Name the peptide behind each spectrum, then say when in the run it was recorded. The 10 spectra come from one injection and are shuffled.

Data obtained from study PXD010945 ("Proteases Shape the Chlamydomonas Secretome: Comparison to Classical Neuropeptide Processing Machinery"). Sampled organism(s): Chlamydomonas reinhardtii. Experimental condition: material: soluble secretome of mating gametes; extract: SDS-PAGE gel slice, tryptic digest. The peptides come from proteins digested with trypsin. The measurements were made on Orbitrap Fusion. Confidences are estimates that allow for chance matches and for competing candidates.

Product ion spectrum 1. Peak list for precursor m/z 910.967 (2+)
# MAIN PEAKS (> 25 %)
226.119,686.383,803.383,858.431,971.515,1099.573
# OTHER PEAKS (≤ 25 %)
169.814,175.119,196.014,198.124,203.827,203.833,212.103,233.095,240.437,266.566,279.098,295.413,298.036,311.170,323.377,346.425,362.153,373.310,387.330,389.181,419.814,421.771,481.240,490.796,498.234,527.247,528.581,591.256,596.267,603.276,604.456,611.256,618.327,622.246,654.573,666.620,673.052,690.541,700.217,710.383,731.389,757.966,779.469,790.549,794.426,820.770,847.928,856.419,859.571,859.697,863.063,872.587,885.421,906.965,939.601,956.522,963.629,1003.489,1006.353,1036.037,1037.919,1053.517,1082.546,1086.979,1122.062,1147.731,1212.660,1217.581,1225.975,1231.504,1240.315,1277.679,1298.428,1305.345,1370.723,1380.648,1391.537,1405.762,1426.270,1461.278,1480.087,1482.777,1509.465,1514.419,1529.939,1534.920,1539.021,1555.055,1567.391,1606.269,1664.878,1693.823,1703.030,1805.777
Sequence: MTFASAIQIGDPVSIDR (prob. 0.99)
Peak identities:
y1	175.119
b2	233.095
b3-H2O	362.153
b6-H2O	591.256
y6	686.383
y8	858.431
y9	971.515
b10-NH3	1003.489
y10-NH3	1082.546
y10	1099.573
y11	1212.660
y13	1370.723
Probably co-isolated: SEPQYDVFFIDYGNK, 2+, precursor 911.42. Ions: y4 481.240, y5 596.267, y7 856.419, y10 1217.581, y11 1380.648
RT: 106.5 min

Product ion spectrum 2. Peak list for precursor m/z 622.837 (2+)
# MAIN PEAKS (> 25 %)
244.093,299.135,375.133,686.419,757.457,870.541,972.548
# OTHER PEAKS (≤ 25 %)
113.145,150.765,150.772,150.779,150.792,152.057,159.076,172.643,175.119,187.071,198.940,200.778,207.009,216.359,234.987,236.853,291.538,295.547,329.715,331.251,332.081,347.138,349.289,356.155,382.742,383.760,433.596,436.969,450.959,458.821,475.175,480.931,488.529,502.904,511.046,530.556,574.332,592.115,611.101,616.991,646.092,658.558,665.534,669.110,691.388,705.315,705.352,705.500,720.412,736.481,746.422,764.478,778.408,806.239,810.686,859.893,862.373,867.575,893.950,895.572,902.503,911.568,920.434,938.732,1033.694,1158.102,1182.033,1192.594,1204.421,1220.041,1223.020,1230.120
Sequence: DAGMIAGLEVLR (prob. 0.99)
Peak identities:
a2	159.076
y1	175.119
b2	187.071
b3	244.093
a4	347.138
b4	375.133
y6	686.419
y7	757.457
y8	870.541
RT: 104.6 min

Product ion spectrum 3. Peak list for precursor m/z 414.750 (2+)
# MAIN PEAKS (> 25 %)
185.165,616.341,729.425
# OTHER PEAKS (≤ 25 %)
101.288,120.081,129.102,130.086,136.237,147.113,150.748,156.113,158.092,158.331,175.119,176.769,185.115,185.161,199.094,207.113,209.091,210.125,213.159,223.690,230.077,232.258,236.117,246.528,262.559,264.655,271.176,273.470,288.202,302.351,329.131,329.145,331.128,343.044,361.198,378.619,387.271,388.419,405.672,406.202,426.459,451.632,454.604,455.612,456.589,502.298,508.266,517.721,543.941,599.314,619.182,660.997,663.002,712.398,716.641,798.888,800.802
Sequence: VLNDVIR (prob. 0.99)
Peak identities:
y1-NH3	158.092
y1	175.119
a2	185.165
b2	213.159
int ND	230.077
y2-NH3	271.176
y2	288.202
int NDV	329.145
y3	387.271
y4	502.298
y5-NH3	599.314
y5	616.341
y6-NH3	712.398
y6	729.425
RT: 51.5 min

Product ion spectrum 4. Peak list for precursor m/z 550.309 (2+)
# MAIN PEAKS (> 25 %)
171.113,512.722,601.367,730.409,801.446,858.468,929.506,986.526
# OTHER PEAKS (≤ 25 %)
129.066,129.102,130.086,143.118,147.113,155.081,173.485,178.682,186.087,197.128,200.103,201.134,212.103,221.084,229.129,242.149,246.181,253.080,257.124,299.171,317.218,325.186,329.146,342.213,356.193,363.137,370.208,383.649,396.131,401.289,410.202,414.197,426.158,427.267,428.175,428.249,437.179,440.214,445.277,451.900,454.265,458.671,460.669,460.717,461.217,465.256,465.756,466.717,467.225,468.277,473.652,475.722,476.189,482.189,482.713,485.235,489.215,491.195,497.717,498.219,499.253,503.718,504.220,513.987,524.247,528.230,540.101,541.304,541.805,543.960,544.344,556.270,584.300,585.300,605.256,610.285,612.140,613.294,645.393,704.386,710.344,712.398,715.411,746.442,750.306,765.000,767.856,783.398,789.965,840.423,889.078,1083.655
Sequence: LGAGAEGVQAVK (prob. 0.99)
Peak identities:
int GA	129.066
y1-H2O	129.102
y1-NH3	130.086
a2	143.118
y1	147.113
b2	171.113
int GAG	186.087
int QA	200.103
b3	242.149
y2	246.181
int GAGA	257.124
b4	299.171
y3	317.218
int AGAE	329.146
a5	342.213
int GVQA	356.193
b5	370.208
int EGVQ	414.197
y4-H2O	427.267
y4-NH3	428.249
y4	445.277
y10(2+)	465.256
y10(2+) isotope	465.756
b6	499.253
p-H2O(2+)	541.304
y5	544.344
b7	556.270
y6	601.367
y7-H2O	712.398
y7	730.409
b9	783.398
y8	801.446
y9	858.468
y10	929.506
y11	986.526
RT: 41.0 min

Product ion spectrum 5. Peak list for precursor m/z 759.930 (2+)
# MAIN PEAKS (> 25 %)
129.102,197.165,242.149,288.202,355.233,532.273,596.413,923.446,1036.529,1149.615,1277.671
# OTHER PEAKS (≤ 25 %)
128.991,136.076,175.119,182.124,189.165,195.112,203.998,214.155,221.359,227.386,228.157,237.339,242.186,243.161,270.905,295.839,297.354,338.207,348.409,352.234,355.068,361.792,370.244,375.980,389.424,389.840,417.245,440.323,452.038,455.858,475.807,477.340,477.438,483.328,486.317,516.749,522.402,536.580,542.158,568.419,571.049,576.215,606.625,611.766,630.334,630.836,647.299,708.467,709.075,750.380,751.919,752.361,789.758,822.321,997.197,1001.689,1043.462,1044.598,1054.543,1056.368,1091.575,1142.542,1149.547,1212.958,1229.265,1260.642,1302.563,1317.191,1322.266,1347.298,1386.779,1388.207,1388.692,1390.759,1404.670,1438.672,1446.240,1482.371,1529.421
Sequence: KIQLLYLDDEIR (prob. 0.99)
Peak identities:
Imm-Y	136.076
y1	175.119
int IQ-CO	214.155
int IQ	242.149
b2	242.186
y2	288.202
b3-H2O	352.234
int IQL	355.233
b3	370.244
y3	417.245
b4	483.328
y4	532.273
a5	568.419
b5	596.413
y10-H2O(2+)	630.334
y10-H2O(2+) isotope	630.836
y5	647.299
y7	923.446
y8	1036.529
y9	1149.615
y10-NH3	1260.642
y10	1277.671
y11	1390.759
RT: 95.6 min

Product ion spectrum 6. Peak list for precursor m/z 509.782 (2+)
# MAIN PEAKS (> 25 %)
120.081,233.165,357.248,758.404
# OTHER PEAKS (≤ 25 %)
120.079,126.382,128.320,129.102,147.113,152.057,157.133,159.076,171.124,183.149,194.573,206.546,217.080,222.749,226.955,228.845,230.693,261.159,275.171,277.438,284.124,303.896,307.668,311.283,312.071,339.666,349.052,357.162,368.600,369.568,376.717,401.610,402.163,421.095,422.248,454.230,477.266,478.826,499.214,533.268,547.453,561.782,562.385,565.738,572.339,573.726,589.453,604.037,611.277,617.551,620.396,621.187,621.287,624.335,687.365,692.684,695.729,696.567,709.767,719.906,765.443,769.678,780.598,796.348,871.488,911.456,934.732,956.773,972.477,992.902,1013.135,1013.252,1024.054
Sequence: FLADTNPIK (prob. 0.99)
Peak identities:
Imm-F	120.081
y1-H2O	129.102
y1	147.113
int DT	217.080
a2	233.165
b2	261.159
y3	357.248
int ADTN	402.163
y5	572.339
y6	687.365
y7	758.404
y8	871.488
RT: 61.3 min

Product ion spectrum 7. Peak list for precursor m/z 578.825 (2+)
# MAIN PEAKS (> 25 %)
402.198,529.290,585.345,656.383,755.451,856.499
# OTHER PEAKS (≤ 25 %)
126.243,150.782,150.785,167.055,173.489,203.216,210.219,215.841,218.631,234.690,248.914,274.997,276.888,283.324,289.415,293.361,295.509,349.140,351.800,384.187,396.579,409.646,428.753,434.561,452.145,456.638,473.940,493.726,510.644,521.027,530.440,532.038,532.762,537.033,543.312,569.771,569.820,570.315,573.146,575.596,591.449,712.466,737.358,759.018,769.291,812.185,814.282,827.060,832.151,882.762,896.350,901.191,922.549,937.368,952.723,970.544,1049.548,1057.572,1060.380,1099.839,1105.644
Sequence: VSNTVAQGRPK (prob. 0.99)
Peak identities:
b4-H2O	384.187
b4	402.198
y8(2+)	428.753
y10(2+)	529.290
p-H2O(2+)	569.820
p-NH3(2+)	570.315
y5	585.345
y6	656.383
y7	755.451
y8	856.499
y9	970.544
y10	1057.572
RT: 14.6 min

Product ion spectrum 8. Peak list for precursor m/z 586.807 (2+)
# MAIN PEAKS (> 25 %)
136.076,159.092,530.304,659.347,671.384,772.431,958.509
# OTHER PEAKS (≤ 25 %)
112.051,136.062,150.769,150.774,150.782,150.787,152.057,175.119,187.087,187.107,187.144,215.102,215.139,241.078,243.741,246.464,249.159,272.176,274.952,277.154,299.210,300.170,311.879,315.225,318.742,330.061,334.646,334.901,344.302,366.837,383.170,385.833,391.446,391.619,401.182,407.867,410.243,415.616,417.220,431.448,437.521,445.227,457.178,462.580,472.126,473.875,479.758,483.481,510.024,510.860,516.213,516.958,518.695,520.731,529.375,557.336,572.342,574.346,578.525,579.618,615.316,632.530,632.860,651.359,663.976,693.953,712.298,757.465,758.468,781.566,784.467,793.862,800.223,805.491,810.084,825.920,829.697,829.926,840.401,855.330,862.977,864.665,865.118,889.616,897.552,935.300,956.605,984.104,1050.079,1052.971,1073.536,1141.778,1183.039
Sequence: VDWLELNQR (prob. 0.99)
Peak identities:
Imm-W	159.092
y1	175.119
a2	187.107
b2	215.102
b3-H2O	383.170
b3	401.182
y3	417.220
y7(2+)	479.758
y4	530.304
y5	659.347
y6	772.431
y7	958.509
y8	1073.536
RT: 87.3 min

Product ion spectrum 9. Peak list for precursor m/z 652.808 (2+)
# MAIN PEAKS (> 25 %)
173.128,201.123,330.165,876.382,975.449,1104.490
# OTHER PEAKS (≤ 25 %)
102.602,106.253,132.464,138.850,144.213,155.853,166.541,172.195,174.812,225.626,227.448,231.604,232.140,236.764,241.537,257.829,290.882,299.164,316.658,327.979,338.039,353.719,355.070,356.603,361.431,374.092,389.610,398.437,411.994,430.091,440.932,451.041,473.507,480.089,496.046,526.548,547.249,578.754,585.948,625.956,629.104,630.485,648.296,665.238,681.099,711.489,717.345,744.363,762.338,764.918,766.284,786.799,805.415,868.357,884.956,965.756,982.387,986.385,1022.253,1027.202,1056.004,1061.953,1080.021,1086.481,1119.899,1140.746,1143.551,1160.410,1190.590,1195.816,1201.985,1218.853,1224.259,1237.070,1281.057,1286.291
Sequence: TVEVNNTDAEGR (prob. 0.99)
Peak identities:
a2	173.128
b2	201.123
y2	232.140
b3	330.165
y5	547.249
y6	648.296
y7	762.338
y8	876.382
y9	975.449
y10-H2O	1086.481
y10	1104.490
RT: 25.2 min

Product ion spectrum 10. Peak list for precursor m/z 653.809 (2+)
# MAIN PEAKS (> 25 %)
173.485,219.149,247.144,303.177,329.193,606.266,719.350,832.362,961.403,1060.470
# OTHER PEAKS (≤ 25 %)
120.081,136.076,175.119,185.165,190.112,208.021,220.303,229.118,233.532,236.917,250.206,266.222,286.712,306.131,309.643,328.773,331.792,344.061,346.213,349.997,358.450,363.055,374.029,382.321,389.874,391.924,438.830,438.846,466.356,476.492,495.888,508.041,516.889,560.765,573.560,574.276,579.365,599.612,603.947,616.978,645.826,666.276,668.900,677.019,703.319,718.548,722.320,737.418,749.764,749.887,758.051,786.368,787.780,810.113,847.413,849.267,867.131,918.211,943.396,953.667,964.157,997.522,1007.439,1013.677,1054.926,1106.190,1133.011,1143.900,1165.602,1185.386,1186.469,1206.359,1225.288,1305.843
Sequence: VFVEEENMPGR (prob. 0.99)
Peak identities:
Imm-F	120.081
y1	175.119
a2	219.149
b2	247.144
y3	329.193
b3	346.213
y5	574.276
y6	703.319
y7	832.362
y8-H2O	943.396
y8	961.403
y9	1060.470
RT: 57.6 min